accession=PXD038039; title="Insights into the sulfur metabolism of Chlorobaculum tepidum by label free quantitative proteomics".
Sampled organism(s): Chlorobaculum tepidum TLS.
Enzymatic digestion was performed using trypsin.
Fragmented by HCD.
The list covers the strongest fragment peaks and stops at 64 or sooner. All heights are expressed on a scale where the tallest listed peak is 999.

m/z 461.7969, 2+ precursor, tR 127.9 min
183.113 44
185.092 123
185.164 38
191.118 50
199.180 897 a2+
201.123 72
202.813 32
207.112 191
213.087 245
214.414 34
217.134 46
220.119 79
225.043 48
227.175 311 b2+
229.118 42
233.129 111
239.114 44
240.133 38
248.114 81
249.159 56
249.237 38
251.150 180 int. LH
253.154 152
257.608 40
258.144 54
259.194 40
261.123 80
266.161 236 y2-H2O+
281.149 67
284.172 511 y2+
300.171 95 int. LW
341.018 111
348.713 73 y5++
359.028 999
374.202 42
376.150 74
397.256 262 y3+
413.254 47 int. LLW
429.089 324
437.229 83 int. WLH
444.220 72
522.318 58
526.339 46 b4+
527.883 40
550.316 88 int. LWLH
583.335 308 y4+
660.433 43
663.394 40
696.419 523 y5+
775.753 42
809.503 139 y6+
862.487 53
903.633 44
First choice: LLLWLHK [confident, 99%]
PTMs: none
Precursor mass error: -0.8 ppm
Matched intensity: 50%
From protein: N-acetylmuramoyl-L-alanine amidase (CT1225, Q8KD30)
Position in protein: 207-213
Organism: Chlorobaculum tepidum
Neutral mass: 921.579 Da
Order taken from the database: H6-K7